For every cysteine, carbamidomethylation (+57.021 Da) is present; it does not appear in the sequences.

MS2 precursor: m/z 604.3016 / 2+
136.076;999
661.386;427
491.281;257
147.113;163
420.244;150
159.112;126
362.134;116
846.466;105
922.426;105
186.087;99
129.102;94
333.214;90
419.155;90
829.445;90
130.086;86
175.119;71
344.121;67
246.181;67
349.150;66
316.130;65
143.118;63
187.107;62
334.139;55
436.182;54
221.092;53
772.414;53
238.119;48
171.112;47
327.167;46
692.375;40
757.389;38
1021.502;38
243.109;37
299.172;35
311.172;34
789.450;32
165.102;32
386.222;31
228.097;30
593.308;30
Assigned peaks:
ion	m/z
y1-H2O	129.102
y1-NH3	130.086
Y immonium	136.076
int GI-CO	143.118
y1	147.113
int SV-CO	159.112
int GI	171.112
int GQ	186.087
int SV	187.107
int YG	221.092
int GQG	243.109
y2	246.181
int QGI	299.172
y3	333.214
a3	334.139
b3-H2O	344.121
int YGQ	349.150
b3	362.134
y8-H2O++	386.222
b4	419.155
y4	420.244
int SYGQ	436.182
y5	491.281
y7	661.386
y8-NH3	772.414
y8	789.450
y9-NH3	829.445
y9	846.466
Proposed peptide: (pyro)-QSYGQGIASSVK (0.99)
Error: +0.5 ppm
Intensity explained: 86%
Bonds covered: 8 of 11
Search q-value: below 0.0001
Source protein: Leucine/isoleucine/valine transporter subunit, periplasmic-binding component of ABC superfamily (livK1, Q1LKG9)
Location: 177-188
Protein's organism: Cupriavidus metallidurans
Residues the ladder does not order: Q1-Y3, G6-I7

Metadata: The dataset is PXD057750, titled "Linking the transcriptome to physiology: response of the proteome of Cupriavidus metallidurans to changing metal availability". Sample: Cupriavidus metallidurans CH34. Sample conditions: medium: Tris-buffered mineral salt medium with sodium gluconate. The enzyme used for digestion was trypsin. Measured on Orbitrap Exploris 480 (HCD).